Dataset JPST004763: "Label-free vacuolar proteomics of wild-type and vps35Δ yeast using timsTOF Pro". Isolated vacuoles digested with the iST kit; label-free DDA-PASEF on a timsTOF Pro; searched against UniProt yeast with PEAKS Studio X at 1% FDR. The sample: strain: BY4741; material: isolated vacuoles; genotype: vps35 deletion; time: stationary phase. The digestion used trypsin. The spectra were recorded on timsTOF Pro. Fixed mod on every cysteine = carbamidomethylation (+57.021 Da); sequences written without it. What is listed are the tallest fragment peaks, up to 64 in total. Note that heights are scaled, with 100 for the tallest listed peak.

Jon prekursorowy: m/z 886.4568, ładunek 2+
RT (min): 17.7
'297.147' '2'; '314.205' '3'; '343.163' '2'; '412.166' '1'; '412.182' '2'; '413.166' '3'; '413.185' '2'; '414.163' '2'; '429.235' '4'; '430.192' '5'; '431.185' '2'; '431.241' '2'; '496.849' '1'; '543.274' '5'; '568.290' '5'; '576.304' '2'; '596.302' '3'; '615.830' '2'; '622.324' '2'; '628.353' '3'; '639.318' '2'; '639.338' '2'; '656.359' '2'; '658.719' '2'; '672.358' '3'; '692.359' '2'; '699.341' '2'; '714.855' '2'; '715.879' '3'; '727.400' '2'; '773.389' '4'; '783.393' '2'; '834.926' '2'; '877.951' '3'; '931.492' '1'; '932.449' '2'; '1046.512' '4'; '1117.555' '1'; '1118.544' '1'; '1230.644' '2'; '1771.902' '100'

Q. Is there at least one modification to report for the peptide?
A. No, none to report.

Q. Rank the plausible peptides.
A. NIDSLLANSYLHQQR [firm]

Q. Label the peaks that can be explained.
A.
343.163: b3
412.182: b4-H2O
413.166: b4-NH3
430.192: b4
431.241: y3
543.274: b5
568.290: y4
639.338: b6-NH3
656.359: b6
727.400: b7
877.951: precursor-NH3^2+
931.492: y7
1771.902: precursor

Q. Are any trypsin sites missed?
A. There are none.

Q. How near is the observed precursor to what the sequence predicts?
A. Using the theoretical m/z of 886.4579, one obtains an error of -1.3 ppm.

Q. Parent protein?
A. Alcohol O-acetyltransferase 2 (ATF2, P53296), residues 438 to 452.